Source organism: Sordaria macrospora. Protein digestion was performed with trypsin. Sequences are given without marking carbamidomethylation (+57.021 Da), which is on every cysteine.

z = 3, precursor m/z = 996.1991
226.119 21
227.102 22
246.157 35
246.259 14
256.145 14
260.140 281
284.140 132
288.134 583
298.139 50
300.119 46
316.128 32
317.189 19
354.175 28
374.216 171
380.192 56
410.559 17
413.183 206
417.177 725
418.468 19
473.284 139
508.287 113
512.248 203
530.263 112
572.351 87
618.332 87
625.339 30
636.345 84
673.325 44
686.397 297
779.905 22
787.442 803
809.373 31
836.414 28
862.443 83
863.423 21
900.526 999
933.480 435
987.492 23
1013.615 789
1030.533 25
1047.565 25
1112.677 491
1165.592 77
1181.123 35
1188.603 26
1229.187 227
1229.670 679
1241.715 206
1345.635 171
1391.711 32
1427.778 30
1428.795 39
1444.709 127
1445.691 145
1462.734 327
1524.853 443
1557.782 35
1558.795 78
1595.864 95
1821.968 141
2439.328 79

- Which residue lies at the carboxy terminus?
  It is arginine (R).

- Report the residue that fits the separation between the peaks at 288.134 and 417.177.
  The residue mass of glutamate (E) is 129.043, which matches the gap of 129.043.

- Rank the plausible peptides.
  TWELPPGQKQPEAPWEVILTNVVGAAR
Certainty: confident, 99%

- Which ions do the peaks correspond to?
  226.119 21 int QP
227.102 22 int PE
246.157 35 y2
246.259 14 ?
256.145 14 int PW-CO
260.140 281 a2
284.140 132 int PW
288.134 583 b2
298.139 50 int PEA
300.119 46 ?
316.128 32 int WE
317.189 19 y3
354.175 28 ?
374.216 171 y4
380.192 56 int PPGQ
410.559 17 ?
413.183 206 int PWE
417.177 725 b3
418.468 19 ?
473.284 139 y5
508.287 113 int PPGQK
512.248 203 b4-H2O
530.263 112 b4
572.351 87 y6
618.332 87 ?
625.339 30 int PWEVI
636.345 84 int PPGQKQ
673.325 44 ?
686.397 297 y7
779.905 22 ?
787.442 803 y8
809.373 31 ?
836.414 28 ?
862.443 83 ?
863.423 21 ?
900.526 999 y9
933.480 435 ?
987.492 23 b17 2+
1013.615 789 y10
1030.533 25 ?
1047.565 25 ?
1112.677 491 y11
1165.592 77 b10
1181.123 35 ?
1188.603 26 ?
1229.187 227 y23 2+
1229.670 679 ?
1241.715 206 y12
1345.635 171 ?
1391.711 32 b12
1427.778 30 y13
1428.795 39 ?
1444.709 127 b13-H2O
1445.691 145 b13-NH3
1462.734 327 b13
1524.853 443 y14
1557.782 35 ?
1558.795 78 ?
1595.864 95 y15
1821.968 141 y17
2439.328 79 y23-H2O

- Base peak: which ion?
  m/z 900.526 represents y9, namely the last 9 residues (LTNVVGAAR), charge 1+.

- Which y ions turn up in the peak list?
  y2, y3, y4, y5, y6, y7, y8, y9, y10, y11, y12, y13, y14, y15, y17 and y23.

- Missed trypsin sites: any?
  After K9; 1 in total.

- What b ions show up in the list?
  b2, b3, b4, b10, b12, b13 and b17.